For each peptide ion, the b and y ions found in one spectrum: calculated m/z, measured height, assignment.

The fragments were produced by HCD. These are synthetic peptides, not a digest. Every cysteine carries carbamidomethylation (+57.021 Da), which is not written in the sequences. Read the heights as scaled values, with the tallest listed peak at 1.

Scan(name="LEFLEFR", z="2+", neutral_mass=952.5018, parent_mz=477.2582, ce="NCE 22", mass=[175.119, 243.134, 322.187, 356.195, 390.202, 451.230, 503.286, 564.314, 711.382, 840.425], rel=[0.010, 0.570, 0.070, 0.080, 0.080, 0.140, 0.010, 0.180, 1.000, 0.140], ion=["y1", "b2", "y2", "y5^2", "b3", "y3", "b4", "y4", "y5", "y6"])

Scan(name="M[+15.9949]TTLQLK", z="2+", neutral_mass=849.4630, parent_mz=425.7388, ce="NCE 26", mass=[147.113, 249.090, 251.173, 260.197, 301.697, 350.138, 388.255, 463.222, 501.340, 591.281, 602.387, 703.435], rel=[0.290, 0.250, 0.020, 0.320, 0.100, 0.030, 0.230, 0.020, 0.480, 0.020, 1.000, 0.290], ion=["y1", "b2", "y4^2", "y2", "y5^2", "b3", "y3", "b4", "y4", "b5", "y5", "y6"])

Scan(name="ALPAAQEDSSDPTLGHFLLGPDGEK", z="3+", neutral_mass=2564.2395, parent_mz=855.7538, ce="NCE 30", mass=[147.113, 185.128, 276.155, 282.181, 333.177, 353.218, 424.255, 545.257, 556.790, 602.278, 641.843, 715.362, 740.893, 798.407, 828.446, 841.923, 885.439, 942.952, 975.515, 1007.474, 1071.503, 1107.021, 1112.573, 1142.540, 1169.595, 1191.066, 1282.679, 1480.779], rel=[0.157, 0.157, 0.020, 0.118, 0.471, 0.039, 0.098, 0.235, 0.176, 0.804, 0.118, 0.392, 1.000, 0.118, 0.392, 0.059, 0.216, 0.255, 0.412, 0.314, 0.098, 0.275, 0.137, 0.137, 0.372, 0.176, 0.098, 0.275], ion=["y1", "b2", "y2", "b3", "y3", "b4", "b5", "y5", "y10^2", "y6", "y12^2", "y7", "y14^2", "y15^2", "y8", "y16^2", "y17^2", "y18^2", "y9", "y19^2", "y20^2", "y21^2", "y10", "y22^2", "y11", "y23^2", "y12", "y14"])

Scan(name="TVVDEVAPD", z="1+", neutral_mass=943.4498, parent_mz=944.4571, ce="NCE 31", mass=[201.123, 231.098, 300.192, 302.135, 544.261, 643.330, 714.367], rel=[0.764, 0.861, 0.292, 0.278, 1.000, 0.403, 0.194], ion=["b2", "y2", "b3", "y3", "b5", "b6", "b7"])

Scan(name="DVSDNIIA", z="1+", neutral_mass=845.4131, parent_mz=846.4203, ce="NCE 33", mass=[203.139, 215.103, 302.135, 417.162, 531.205, 644.289, 757.373], rel=[0.060, 0.430, 0.250, 0.290, 0.730, 1.000, 0.040], ion=["y2", "b2", "b3", "b4", "b5", "b6", "b7"])

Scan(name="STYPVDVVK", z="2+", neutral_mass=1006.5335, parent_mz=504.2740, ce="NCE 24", mass=[147.113, 189.087, 328.703, 345.250, 352.150, 410.234, 460.277, 460.758, 559.345, 656.398, 819.461], rel=[0.020, 0.230, 0.100, 0.010, 0.030, 0.490, 0.010, 0.010, 0.030, 1.000, 0.470], ion=["y1", "b2", "y6^2", "y3", "b3", "y7^2", "y4", "y8^2", "y5", "y6", "y7"])

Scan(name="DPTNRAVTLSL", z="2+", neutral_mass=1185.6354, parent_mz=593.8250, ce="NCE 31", mass=[132.102, 219.134, 377.696, 428.220, 484.762, 655.316, 754.384, 855.432, 968.516, 974.563, 1055.548], rel=[0.300, 1.000, 0.100, 0.370, 0.130, 0.100, 0.350, 0.610, 0.520, 0.090, 0.190], ion=["y1", "y2", "b7^2", "b8^2", "b9^2", "b6", "b7", "b8", "b9", "y9", "b10"])

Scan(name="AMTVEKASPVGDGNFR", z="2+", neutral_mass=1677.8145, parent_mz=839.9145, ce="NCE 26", mass=[175.119, 203.085, 304.133, 403.201, 493.252, 532.244, 574.296, 608.279, 638.818, 660.339, 665.300, 688.352, 731.376, 738.876, 804.396, 818.408, 861.421, 948.453, 1014.529, 1019.490, 1147.585, 1186.577, 1276.628], rel=[0.040, 0.070, 0.190, 0.140, 0.520, 0.180, 0.230, 0.030, 0.190, 0.140, 0.160, 0.200, 0.520, 0.300, 0.060, 0.540, 0.870, 0.900, 0.070, 1.000, 0.340, 0.240, 0.250], ion=["y1", "b2", "b3", "b4", "y4", "b5", "y11^2", "y5", "y12^2", "b6", "y6", "y13^2", "b7", "y14^2", "y15^2", "b8", "y8", "y9", "b10", "y10", "y11", "b12", "y12"])

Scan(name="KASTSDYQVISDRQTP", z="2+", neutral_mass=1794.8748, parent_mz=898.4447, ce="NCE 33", mass=[116.071, 200.139, 217.118, 287.171, 345.177, 388.219, 475.251, 501.278, 590.278, 616.305, 703.337, 726.360, 753.341, 790.389, 816.421, 840.913, 881.400, 915.489, 980.468, 1043.548, 1093.552, 1206.611, 1295.611, 1321.638, 1408.670, 1509.718, 1596.750], rel=[0.124, 0.326, 0.090, 0.213, 0.022, 0.112, 0.090, 0.629, 0.528, 0.157, 1.000, 0.112, 0.169, 0.135, 0.921, 0.326, 0.236, 0.809, 0.236, 0.505, 0.157, 0.708, 0.045, 0.247, 0.247, 0.079, 0.056], ion=["y1", "b2", "y2", "b3", "y3", "b4", "b5", "y4", "b6", "y5", "y6", "b13^2", "b7", "b14^2", "y7", "b15^2", "b8", "y8", "b9", "y9", "b10", "y10", "b12", "y11", "y12", "y13", "y14"])

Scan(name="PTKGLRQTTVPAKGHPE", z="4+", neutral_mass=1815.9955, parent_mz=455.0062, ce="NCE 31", mass=[148.060, 199.108, 245.113, 284.148, 319.666, 327.203, 328.526, 368.193, 382.172, 384.224, 391.238, 417.727, 439.194, 441.761, 492.285, 497.308, 497.607, 524.970, 540.306, 541.819, 567.289, 573.988, 590.346, 625.864, 638.326, 735.378, 745.907, 983.563, 1082.632], rel=[0.040, 0.120, 1.000, 0.020, 0.010, 0.040, 0.030, 0.660, 0.030, 0.030, 0.010, 0.020, 0.120, 0.070, 0.520, 0.010, 0.040, 0.290, 0.170, 0.350, 0.150, 0.230, 0.030, 0.020, 0.150, 0.400, 0.090, 0.020, 0.020], ion=["y1", "b2", "y2", "y5^2", "y6^2", "b3", "b9^3", "y7^2", "y3", "b4", "b7^2", "y8^2", "y4", "b8^2", "b9^2", "b5", "y14^3", "b15^3", "y15^3", "b10^2", "y5", "y16^3", "b11^2", "b12^2", "y6", "y7", "y14^2", "b9", "b10"])

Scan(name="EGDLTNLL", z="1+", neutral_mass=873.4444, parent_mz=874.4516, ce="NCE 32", mass=[132.102, 187.071, 245.186, 302.098, 359.229, 415.182, 460.277, 516.230, 630.273, 743.357], rel=[0.022, 0.022, 0.200, 1.000, 0.067, 0.267, 0.100, 0.378, 0.378, 0.422], ion=["y1", "b2", "y2", "b3", "y3", "b4", "y4", "b5", "b6", "b7"])

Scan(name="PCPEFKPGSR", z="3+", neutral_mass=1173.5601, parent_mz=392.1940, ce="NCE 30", mass=[175.119, 208.616, 258.091, 262.151, 272.664, 319.172, 410.719, 416.225, 459.246, 484.186, 539.261, 544.320, 631.254, 691.389, 820.431, 917.484], rel=[0.120, 0.230, 0.370, 0.020, 0.010, 0.170, 0.020, 1.000, 0.170, 0.100, 0.060, 0.080, 0.020, 0.180, 0.090, 0.010], ion=["y1", "y4^2", "b2", "y2", "y5^2", "y3", "y7^2", "y4", "y8^2", "b4", "y9^2", "y5", "b5", "y6", "y7", "y8"])